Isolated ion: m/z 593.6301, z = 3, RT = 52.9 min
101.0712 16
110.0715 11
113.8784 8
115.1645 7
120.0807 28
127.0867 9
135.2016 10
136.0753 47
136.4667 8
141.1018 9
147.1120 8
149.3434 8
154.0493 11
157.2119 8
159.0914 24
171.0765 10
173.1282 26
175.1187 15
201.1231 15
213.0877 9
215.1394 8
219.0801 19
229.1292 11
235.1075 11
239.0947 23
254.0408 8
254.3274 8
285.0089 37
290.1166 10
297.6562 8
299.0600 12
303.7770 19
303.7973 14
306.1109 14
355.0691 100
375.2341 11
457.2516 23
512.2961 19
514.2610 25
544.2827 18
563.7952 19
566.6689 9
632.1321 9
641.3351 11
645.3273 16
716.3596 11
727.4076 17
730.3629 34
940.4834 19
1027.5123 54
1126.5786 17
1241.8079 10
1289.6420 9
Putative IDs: {"ISM[Oxidation]AAYVSGELEHVTR": "99%"}
PTMs: oxidation on M3
Theoretical neutral mass: 1777.8669 Da
Bonds covered: 10 of 15
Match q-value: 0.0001
Organism: Homo sapiens
Neutral mass: 1777.868 Da
Residues the ladder does not order: I1-S2, G9-L11, V14-T15
Peak annotations:
1027.5123 → y9
136.0753 → Imm-Y
173.1282 → a2
514.2610 → y9(2+)
940.4834 → y8
512.2961 → y4
563.7952 → y10(2+)
1126.5786 → y10
645.3273 → y11(2+)
175.1187 → y1
201.1231 → b2
306.1109 → int SM[Oxidation]A
641.3351 → y5
716.3596 → y13(2+)
110.0715 → Imm-H
375.2341 → y3
290.1166 → int M[Oxidation]AA
1289.6420 → y11

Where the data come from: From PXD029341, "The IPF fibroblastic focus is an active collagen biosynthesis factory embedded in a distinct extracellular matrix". Sample organism: Homo sapiens. The sample: material: lung tissue, laser capture microdissected; clinical group: idiopathic pulmonary fibrosis. Digest: trypsin. MS instrument: Q Exactive HF | fragmentation: HCD.